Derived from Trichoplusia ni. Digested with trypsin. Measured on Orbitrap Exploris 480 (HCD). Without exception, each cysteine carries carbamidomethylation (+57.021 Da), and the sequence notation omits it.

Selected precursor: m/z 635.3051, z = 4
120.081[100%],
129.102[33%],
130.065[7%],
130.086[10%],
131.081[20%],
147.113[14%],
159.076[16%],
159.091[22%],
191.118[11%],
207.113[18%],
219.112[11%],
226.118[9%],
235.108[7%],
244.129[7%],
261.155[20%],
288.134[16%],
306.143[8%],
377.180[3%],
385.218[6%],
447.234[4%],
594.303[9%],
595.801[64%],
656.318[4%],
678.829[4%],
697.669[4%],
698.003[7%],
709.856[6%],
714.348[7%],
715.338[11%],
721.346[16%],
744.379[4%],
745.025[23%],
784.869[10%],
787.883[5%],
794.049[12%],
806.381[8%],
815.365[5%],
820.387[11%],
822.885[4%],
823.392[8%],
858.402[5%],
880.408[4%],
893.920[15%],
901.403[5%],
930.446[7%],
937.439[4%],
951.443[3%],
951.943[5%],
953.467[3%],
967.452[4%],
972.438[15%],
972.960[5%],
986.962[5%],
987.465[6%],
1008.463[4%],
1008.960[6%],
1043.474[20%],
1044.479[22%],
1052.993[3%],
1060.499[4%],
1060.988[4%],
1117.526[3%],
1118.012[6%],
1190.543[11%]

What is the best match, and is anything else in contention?
1. ASFAAADQRSDIDIRDPDFWNK | 0.99

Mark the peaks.
120.081 (Imm-F) | 129.102 (y1-H2O) | 130.086 (y1-NH3) | 131.081 (y2 2+) | 147.113 (y1) | 159.076 (b2) | 159.091 (Imm-W) | 191.118 (FA-CO internal) | 207.113 (SF-CO internal) | 219.112 (FA internal) | 235.108 (SF internal) | 244.129 (y2-NH3) | 261.155 (y2) | 288.134 (b3-H2O) | 306.143 (b3) | 377.180 (b4) | 385.218 (DIR internal) | 447.234 (y3) | 594.303 (y4) | 595.801 (y9 2+) | 697.669 (y17 3+) | 698.003 (y17 3+ iso1) | 709.856 (y11 2+) | 721.346 (y18 3+) | 745.025 (y19 3+) | 794.049 (y20 3+) | 806.381 (y6) | 858.402 (b16-NH3 2+) | 972.960 (b18 2+) | 987.465 (b10-H2O)